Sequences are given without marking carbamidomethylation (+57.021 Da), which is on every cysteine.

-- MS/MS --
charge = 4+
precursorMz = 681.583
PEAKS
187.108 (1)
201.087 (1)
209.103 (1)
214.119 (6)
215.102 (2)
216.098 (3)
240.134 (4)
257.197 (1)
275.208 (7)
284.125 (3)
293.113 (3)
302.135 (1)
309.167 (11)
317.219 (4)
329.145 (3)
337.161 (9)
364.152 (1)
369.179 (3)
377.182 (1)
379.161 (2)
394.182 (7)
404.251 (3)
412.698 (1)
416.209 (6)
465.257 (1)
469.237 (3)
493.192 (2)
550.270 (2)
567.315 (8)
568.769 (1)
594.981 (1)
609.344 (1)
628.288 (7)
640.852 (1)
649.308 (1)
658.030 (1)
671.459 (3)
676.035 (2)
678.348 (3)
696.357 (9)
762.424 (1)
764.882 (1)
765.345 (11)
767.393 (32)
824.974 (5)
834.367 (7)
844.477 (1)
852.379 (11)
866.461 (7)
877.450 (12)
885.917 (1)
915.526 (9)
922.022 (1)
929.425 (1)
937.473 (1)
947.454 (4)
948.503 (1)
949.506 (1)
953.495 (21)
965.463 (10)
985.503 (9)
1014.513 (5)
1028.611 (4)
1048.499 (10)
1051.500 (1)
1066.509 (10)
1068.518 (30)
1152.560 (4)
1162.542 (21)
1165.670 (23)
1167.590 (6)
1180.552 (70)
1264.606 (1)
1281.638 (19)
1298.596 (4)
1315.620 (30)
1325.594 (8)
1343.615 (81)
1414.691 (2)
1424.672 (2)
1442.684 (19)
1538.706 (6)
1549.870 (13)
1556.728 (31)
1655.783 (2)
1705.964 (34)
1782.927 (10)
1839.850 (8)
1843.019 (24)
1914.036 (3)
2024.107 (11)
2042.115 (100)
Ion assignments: 275.208 -> y2 +KK | 404.251 -> y3 +E | 567.315 -> y4 +Y | 696.357 -> y5 +E | 767.393 -> y6 +A | 866.461 -> y7 +V | 953.495 -> y8 +S | 1068.518 -> y9 +D | 1167.590 -> y10 +V | 1281.638 -> y11 +N | 416.209 -> b3 +RMQ | 628.288 -> b5 +PD | 765.345 -> b6 +H | 852.379 -> b7 +S | 965.463 -> b8 +I | 1066.509 -> b9 +T | 1180.552 -> b10 +N | 1343.615 -> b11 +Y | 1442.684 -> b12 +V | 1556.728 -> b13 +N | 1655.783 -> b14 +V | 885.917 -> b15++ +D | 929.425 -> b16++ +S | 257.197 -> y2-H2O | 678.348 -> y5-H2O | 1051.500 -> y9-NH3 | 1264.606 -> y11-NH3 | 834.367 -> b7-H2O | 947.454 -> b8-H2O | 1162.542 -> b10-H2O | 1424.672 -> b12-H2O | 1538.706 -> b13-H2O | 1839.850 -> b16-H2O | 937.473 -> a8 | 1152.560 -> a10 | 1315.620 -> a11 | 1414.691 -> a12 | 187.108 -> internal-SV | 201.087 -> internal-AE | 214.119 -> internal-VN | 215.102 -> internal-VD | 216.098 -> internal-TN | 284.125 -> internal-VDS-H2O | 293.113 -> internal-EY | 302.135 -> internal-VDS | 329.145 -> internal-NVD | 364.152 -> internal-AEY | 377.182 -> internal-NYV | 379.161 -> internal-TNY | 493.192 -> internal-AEYE
Possible identities: {"RMQPDHSITNYVNVDSVAEYEKK": "firm, 99%"}
Modified residues: none; Molecular formula: C117H183N33O40S; Monoisotopic mass: 2722.3021 Da; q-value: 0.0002; Protein match: Putative glyoxalase/bleomycin resistance domain protein (NVIE_014480, A0A060HGD4); Location: 68-90; Protein's organism: Nitrososphaera viennensis; Neutral mass: 2722.303 Da

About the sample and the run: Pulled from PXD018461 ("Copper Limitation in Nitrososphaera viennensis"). This one is from Nitrososphaera viennensis EN76. Sample conditions: strain: EN76; material: cells; treatment: copper limitation (TETA chelator); time: 13 days; extract: TRIzol protein extract. Cleaved with trypsin. MS used: Q Exactive Plus. Charge deconvolution was applied to those fragments whose charge was readable.